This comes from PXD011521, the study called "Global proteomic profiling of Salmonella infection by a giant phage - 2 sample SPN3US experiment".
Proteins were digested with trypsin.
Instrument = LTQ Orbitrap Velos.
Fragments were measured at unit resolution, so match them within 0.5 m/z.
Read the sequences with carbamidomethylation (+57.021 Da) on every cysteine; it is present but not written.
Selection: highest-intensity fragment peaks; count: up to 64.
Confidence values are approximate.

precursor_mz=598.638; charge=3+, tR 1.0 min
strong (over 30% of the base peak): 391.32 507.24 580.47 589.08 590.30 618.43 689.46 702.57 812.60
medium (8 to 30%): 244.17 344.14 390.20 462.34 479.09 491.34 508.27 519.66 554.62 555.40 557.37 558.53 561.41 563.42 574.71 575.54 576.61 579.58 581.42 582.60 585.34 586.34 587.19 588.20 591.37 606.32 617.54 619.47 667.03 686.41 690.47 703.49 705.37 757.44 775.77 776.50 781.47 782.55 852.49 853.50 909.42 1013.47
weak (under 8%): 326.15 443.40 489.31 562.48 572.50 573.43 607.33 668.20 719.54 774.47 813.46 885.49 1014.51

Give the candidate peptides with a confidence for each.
{"AVGESLEAQQYGVAFPK": "high"}

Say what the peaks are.
244.17 -> y_2, 391.32 -> y_3, 443.40 -> b_9^2, 462.34 -> y_4, 507.24 -> b_10^2, 519.66 -> y_9^2, 557.37 -> b_6, 561.41 -> y_5, 589.08 -> b_11^2, 617.54 -> b_12^2, 618.43 -> y_6, 667.03 -> b_13^2 or y_12-H2O^2, 686.41 -> b_7, 702.57 -> b_14^2, 719.54 -> y_13^2, 757.44 -> b_8, 781.47 -> y_7, 782.55 -> y_7+i, 812.60 -> y_15^2, 885.49 -> b_9, 1013.47 -> b_10, 1014.51 -> b_10+i

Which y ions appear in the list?
y2, y3, y4, y5, y6, y7, y9, y13 and y15.